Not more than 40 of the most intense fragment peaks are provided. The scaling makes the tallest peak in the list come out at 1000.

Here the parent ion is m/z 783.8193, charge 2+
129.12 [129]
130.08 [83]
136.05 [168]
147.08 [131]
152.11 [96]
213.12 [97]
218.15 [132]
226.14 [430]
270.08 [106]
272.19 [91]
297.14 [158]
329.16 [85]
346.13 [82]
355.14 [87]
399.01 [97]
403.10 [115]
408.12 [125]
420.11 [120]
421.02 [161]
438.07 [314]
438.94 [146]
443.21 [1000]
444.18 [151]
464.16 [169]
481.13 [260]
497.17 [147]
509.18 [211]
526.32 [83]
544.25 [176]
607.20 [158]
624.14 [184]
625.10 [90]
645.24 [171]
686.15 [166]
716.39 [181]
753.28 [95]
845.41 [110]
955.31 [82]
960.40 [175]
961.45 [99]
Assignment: [Gln->pyro-Glu]-QNET[Phospho]ADEATTPQAK (0.99)
Modifications: cyclisation to pyroglutamate on the N-terminus and phosphorylation on T4
Elemental formula: C60H96N17O30P
Theoretical neutral mass: 1565.6247 Da
From protein: Nucleolar and coiled-body phosphoprotein 1 (Nolc1, E9Q5C9)
Taxon: Mus musculus
Residues the ladder does not order: Q1-N2, T4-A5
Identified fragments:
129.12 [129] [y(1)-18]
130.08 [83] [n/a]
136.05 [168] [n/a]
147.08 [131] [y(1)]
152.11 [96] [n/a]
213.12 [97] [n/a]
218.15 [132] [y(2)]
226.14 [430] [b(2)]
270.08 [106] [n/a]
272.19 [91] [n/a]
297.14 [158] [n/a]
329.16 [85] [y(3)-17]
346.13 [82] [y(3)]
355.14 [87] [b(3)]
399.01 [97] [n/a]
403.10 [115] [n/a]
408.12 [125] [n/a]
420.11 [120] [n/a]
421.02 [161] [n/a]
438.07 [314] [b(4)-98]
438.94 [146] [n/a]
443.21 [1000] [y(4)]
444.18 [151] [y(4) iso1]
464.16 [169] [n/a]
481.13 [260] [n/a]
497.17 [147] [n/a]
509.18 [211] [b(5)-98]
526.32 [83] [n/a]
544.25 [176] [y(5)]
607.20 [158] [b(5)]
624.14 [184] [b(6)-98]
625.10 [90] [b(6)-98 iso1]
645.24 [171] [y(6)]
686.15 [166] [n/a]
716.39 [181] [y(7)]
753.28 [95] [b(7)-98]
845.41 [110] [y(8)]
955.31 [82] [n/a]
960.40 [175] [y(9)]
961.45 [99] [y(9) iso1]

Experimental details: The sample is from Mus musculus. Recorded for this sample: material: endothelial cells; extract: phosphopeptide enrichment, TiO2. The measurements were made on Orbitrap Fusion Lumos. Fragment masses are of low resolution, good to about 0.5 m/z.